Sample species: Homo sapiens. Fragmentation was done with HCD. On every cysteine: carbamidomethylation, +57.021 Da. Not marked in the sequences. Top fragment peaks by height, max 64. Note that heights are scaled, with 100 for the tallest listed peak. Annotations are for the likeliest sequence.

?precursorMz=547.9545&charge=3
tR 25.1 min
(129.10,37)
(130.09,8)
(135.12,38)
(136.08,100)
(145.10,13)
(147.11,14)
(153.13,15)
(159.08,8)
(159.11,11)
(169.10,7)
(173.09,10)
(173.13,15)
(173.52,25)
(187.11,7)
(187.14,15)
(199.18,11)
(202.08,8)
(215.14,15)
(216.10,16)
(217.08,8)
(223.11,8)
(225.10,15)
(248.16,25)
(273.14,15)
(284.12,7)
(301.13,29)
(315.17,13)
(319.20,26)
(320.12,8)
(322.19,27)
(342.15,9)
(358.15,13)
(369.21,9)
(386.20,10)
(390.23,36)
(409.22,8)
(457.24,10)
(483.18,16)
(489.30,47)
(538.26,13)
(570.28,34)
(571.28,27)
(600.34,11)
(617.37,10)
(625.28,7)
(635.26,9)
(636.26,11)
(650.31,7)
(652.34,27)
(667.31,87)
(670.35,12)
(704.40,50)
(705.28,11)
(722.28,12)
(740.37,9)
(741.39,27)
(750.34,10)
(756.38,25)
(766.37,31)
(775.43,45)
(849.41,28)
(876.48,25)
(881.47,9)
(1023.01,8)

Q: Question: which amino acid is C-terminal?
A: The residue is lysine (K).

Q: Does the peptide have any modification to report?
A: None to report.

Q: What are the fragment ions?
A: 147.11 y1+, 248.16 y2+, 319.20 y3+, 390.23 y4+, 489.30 y5+, 617.37 y6+, 704.40 y7+, 775.43 y8+, 876.48 y9+, 322.19 b3+, 409.22 b4+, 538.26 b5+, 667.31 b6+, 766.37 b7+, 129.10 y1-H2O+, 130.09 y1-NH3+, 187.11 y4-NH3++, 600.34 y6-NH3+, 756.38 y15-NH3++, 849.41 b8-H2O+, 145.10 TA-CO internal, 159.08 AS internal, 173.09 TA internal, 216.10 SQ internal, 217.08 SE internal, 225.10 HS internal, 315.17 SQV internal, 386.20 ASQV internal, 483.18 HSEE internal

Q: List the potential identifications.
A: LAHSEEVTASQVAATK [high]

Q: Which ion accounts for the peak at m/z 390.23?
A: The peak at m/z 390.23 is assigned to y4+, which represents the last 4 residues (AATK), charge 1+.

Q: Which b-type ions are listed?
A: b3, b4, b5, b6 and b7.